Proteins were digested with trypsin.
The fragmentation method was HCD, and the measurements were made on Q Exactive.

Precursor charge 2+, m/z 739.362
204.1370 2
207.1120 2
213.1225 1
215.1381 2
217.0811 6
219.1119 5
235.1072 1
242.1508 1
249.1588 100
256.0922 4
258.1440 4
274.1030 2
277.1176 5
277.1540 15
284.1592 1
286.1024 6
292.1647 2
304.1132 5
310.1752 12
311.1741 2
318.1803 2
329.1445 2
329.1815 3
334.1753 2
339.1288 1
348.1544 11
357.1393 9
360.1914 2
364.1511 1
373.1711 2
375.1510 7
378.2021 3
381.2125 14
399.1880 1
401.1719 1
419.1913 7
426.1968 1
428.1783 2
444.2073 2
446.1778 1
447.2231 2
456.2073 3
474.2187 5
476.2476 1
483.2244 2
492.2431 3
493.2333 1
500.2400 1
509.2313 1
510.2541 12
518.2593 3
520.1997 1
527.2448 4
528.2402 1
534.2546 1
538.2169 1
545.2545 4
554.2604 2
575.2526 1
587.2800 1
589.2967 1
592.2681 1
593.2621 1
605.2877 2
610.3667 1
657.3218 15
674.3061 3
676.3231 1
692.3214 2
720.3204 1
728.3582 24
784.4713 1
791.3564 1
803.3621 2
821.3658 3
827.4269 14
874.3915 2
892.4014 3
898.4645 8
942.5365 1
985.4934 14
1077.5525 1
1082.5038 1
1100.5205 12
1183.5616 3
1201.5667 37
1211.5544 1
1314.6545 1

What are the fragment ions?
207.1120 -> internal AY-CO, 215.1381 -> internal IT, 217.0811 -> internal TD, 219.1119 -> internal AF, 235.1072 -> internal AY, 242.1508 -> internal AVA, 249.1588 -> a2, 256.0922 -> internal DSA-H2O, 258.1440 -> internal SAV, 274.1030 -> internal DSA, 277.1176 -> internal FE, 277.1540 -> b2, 286.1024 -> internal TDS-H2O, 292.1647 -> y2-H2O, 304.1132 -> internal TDS, 310.1752 -> y2, 318.1803 -> internal VAF, 329.1815 -> internal SAVA, 348.1544 -> internal AFE, 360.1914 -> b3-H2O, 364.1511 -> internal EAY, 373.1711 -> internal DSAV, 375.1510 -> internal TDSA, 378.2021 -> b3, 381.2125 -> y3, 419.1913 -> internal AFEA, 447.2231 -> internal VAFE, 492.2431 -> y4-H2O, 510.2541 -> y4, 657.3218 -> y5, 728.3582 -> y6, 827.4269 -> y7, 898.4645 -> y8, 985.4934 -> y9, 1082.5038 -> y10-H2O, 1100.5205 -> y10, 1183.5616 -> y11-H2O, 1201.5667 -> y11, 1314.6545 -> y12

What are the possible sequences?
YITDSAVAFEAYK [99%]